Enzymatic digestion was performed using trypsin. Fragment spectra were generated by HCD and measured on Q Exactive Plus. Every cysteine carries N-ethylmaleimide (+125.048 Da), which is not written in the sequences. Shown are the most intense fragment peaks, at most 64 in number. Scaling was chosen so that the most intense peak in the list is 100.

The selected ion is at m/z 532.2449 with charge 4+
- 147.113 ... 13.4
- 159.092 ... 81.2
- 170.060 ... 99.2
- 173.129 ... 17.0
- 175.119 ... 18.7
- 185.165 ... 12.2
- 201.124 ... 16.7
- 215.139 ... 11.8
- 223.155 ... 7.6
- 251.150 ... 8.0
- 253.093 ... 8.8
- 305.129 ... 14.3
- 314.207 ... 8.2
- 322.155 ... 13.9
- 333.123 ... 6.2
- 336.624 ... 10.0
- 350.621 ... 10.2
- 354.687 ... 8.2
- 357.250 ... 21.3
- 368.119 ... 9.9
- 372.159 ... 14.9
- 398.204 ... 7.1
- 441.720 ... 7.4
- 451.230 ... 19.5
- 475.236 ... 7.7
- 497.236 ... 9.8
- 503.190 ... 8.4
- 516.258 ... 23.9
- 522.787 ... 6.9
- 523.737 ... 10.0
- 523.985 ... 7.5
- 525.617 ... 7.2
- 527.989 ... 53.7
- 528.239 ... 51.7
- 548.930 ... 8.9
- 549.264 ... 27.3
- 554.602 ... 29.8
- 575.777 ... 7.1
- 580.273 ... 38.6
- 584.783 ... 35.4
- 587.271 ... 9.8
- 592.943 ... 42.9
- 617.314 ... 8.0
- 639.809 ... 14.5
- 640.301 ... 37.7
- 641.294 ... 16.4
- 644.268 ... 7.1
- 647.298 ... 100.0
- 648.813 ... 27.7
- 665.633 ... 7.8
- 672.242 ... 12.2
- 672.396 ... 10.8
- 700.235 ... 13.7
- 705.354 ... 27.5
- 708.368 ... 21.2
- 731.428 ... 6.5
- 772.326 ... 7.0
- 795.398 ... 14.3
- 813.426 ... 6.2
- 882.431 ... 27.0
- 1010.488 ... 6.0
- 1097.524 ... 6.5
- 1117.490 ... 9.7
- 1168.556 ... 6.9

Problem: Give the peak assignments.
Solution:
| m/z | ion |
|---|---|
| 159.092 | W immonium |
| 175.119 | y1 |
| 223.155 | int HL-CO |
| 251.150 | int HL |
| 253.093 | int DH |
| 322.155 | a2 |
| 354.687 | y5++ |
| 368.119 | int DDH |
| 398.204 | y6++ |
| 441.720 | y7++ |
| 451.230 | y3 |
| 497.236 | y8-NH3++ |
| 516.258 | y13+++ |
| 527.989 | prec-NH3++++ |
| 528.239 | prec-NH3++++ isotope |
| 549.264 | y9++ |
| 554.602 | y14+++ |
| 575.777 | y10-H2O++ |
| 580.273 | y4 |
| 584.783 | y10++ |
| 592.943 | y15+++ |
| 639.809 | y11-H2O++ |
| 640.301 | y11-NH3++ |
| 647.298 | y16+++ |
| 648.813 | y11++ |
| 705.354 | y12++ |
| 708.368 | y5 |
| 795.398 | y6 |
| 882.431 | y7 |
| 1010.488 | y8 |
| 1097.524 | y9 |
| 1168.556 | y10 |

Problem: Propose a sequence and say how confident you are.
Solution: WYDDHLQASQSSKEFER
Posterior probability: 0.99